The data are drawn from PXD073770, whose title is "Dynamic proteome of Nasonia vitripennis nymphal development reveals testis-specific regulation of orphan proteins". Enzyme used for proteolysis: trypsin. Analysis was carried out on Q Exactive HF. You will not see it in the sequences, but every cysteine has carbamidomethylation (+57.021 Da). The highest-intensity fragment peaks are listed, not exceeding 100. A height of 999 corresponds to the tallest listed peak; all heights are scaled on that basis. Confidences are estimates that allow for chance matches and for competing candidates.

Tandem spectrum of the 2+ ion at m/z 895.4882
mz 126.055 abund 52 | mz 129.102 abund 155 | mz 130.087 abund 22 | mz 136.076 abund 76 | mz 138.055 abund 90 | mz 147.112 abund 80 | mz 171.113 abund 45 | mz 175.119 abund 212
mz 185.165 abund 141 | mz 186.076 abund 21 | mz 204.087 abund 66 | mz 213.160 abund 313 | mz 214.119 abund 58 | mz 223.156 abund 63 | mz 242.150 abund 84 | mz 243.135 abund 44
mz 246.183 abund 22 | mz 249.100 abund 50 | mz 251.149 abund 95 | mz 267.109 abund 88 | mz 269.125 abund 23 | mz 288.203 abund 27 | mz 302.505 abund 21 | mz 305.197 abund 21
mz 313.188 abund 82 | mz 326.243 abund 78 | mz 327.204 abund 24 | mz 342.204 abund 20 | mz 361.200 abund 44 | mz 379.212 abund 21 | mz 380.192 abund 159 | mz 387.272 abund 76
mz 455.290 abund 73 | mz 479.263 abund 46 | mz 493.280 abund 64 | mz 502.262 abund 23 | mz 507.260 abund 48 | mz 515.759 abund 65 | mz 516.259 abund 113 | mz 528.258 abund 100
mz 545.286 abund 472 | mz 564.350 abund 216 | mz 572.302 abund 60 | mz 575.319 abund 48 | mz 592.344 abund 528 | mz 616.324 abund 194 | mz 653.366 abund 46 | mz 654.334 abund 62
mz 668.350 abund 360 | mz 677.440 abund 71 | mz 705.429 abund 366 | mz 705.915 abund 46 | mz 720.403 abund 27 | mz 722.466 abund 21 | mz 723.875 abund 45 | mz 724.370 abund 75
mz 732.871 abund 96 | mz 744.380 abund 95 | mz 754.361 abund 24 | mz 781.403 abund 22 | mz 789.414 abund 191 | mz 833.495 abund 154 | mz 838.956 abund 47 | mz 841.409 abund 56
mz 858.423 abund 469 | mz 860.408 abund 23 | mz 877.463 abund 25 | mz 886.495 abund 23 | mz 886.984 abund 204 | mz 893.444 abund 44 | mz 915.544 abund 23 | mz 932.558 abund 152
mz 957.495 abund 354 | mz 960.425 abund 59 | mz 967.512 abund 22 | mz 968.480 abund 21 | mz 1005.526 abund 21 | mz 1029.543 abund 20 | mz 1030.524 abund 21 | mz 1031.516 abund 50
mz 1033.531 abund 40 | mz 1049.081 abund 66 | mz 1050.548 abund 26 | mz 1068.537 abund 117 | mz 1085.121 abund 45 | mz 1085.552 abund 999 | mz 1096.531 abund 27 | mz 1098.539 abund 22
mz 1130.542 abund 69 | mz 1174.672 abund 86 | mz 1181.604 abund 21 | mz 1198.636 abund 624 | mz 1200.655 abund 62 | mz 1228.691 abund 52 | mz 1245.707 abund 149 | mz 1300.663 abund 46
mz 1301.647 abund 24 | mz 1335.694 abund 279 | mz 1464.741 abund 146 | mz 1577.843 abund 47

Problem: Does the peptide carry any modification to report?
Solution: No reportable modification.

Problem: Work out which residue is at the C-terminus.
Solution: Arginine, written R.

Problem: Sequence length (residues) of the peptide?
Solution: Number of residues: 15.

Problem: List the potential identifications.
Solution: LVIEHIQVNQAPCLR
Conf.: secure

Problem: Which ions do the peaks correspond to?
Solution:
ion	m/z
y1	175.119
a2	185.165
b2	213.160
internal VN	214.119
internal HI-CO	223.156
internal IQ	242.150
internal IE	243.135
internal EH-H2O	249.100
internal HI	251.149
internal EH	267.109
y2	288.203
b3	326.243
internal VIE	342.204
internal HIQ	379.212
internal IEH	380.192
b4	455.290
internal VIEH	479.263
internal IEHI	493.280
y4-NH3	528.258
y4	545.286
a5	564.350
b5	592.344
y5	616.324
y11 2+	668.350
b6	705.429
y12-H2O 2+	723.875
y12-H2O 2+ M+1	724.370
y12 2+	732.871
y6	744.380
y13 2+	789.414
b7	833.495
y14 2+	838.956
y7	858.423
parent-NH3 2+	886.984
b8	932.558
y8	957.495
y9	1085.552
y10-NH3	1181.604
y10	1198.636
b11	1245.707
y11	1335.694
y12	1464.741

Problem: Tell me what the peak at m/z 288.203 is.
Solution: m/z 288.203 represents y2, namely the last 2 residues (LR), charge 1+.

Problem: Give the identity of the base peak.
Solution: For m/z 1085.552, the assignment is y9: the last 9 residues (QVNQAPCLR), charge 1+.

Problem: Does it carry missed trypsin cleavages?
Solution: Zero.

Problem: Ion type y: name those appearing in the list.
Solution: y1, y2, y4, y5, y6, y7, y8, y9, y10, y11, y12, y13 and y14.